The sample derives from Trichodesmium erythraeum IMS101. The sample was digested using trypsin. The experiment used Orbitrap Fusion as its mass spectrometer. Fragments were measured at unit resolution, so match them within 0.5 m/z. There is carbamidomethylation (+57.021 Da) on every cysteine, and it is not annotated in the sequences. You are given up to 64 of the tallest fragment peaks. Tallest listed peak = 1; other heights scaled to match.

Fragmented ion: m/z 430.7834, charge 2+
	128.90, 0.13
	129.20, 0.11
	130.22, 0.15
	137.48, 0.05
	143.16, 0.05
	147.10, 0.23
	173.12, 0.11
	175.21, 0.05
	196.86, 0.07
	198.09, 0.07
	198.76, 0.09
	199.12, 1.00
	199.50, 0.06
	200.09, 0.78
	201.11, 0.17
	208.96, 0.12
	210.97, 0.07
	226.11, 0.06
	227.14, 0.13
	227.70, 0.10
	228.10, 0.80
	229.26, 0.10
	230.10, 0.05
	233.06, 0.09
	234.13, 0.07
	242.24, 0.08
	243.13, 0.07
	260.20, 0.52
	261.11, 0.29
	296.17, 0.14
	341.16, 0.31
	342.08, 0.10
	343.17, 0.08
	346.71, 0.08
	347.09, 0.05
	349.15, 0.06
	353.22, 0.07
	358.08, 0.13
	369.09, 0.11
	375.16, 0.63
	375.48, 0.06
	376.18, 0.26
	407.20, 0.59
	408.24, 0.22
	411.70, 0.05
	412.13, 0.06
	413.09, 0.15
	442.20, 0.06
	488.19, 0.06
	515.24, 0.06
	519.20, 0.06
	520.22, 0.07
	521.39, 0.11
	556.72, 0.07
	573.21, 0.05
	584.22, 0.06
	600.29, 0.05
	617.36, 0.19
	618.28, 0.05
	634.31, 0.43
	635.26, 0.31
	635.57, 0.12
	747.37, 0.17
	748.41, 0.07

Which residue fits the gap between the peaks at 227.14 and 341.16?
That is a gap of 114.02, so it matches asparagine (N) (residue mass 114.04).

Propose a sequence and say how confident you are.
LINIFLK, secure

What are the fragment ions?
ion	m/z
y1	147.10
a2	199.12
b2	227.14
y2	260.20
b3	341.16
y3	407.20
y3 M+1	408.24
y4	520.22
b5-NH3	584.22
y5-NH3	617.36
y5-NH3 M+1	618.28
y5	634.31
y6	747.37
y6 M+1	748.41

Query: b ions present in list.
b2 and b3.

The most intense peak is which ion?
The ion at m/z 199.12 is a2, corresponding to the first 2 residues (LI), charge 1+, minus CO.

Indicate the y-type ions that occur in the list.
y1, y2, y3, y4, y5 and y6.

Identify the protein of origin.
Uncharacterized protein (Tery_1943, Q113X7), residues 820 to 826.